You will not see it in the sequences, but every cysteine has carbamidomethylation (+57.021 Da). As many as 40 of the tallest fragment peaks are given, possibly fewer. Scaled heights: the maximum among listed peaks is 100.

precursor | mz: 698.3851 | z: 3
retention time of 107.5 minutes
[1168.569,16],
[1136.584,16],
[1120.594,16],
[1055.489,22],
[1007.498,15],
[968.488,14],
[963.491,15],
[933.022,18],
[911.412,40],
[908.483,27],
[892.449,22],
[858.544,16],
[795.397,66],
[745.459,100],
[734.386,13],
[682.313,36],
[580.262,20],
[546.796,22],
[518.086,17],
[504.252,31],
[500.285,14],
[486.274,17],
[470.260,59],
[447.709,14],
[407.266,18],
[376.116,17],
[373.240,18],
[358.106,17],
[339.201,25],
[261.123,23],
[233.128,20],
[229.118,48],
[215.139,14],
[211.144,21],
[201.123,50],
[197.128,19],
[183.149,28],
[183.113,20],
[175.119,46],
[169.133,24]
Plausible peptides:
1. IDPVMHDGKEIIPIQFLK | 60%
Observed mass: 2092.133 Da
Fragment ions: 407.266 y3, 745.459 y6, 858.544 y7, 933.022 y16++, 229.118 b2, 908.483 b16-H2O++, 201.123 a2, 339.201 int(PIQ), 486.274 int(PIQF)

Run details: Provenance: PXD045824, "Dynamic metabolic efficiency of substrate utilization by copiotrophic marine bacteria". Species in the dataset: Alteromonas macleodii and Ruegeria pomeroyi DSS-3. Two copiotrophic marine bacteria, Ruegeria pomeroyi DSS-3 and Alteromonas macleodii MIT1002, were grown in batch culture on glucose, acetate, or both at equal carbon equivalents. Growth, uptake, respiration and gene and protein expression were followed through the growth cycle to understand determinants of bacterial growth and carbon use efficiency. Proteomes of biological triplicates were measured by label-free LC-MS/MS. Conditions of this sample: strain: DSS-3; material: cells; medium: acetate. Proteins were digested with trypsin. Instrument of acquisition: Orbitrap Fusion.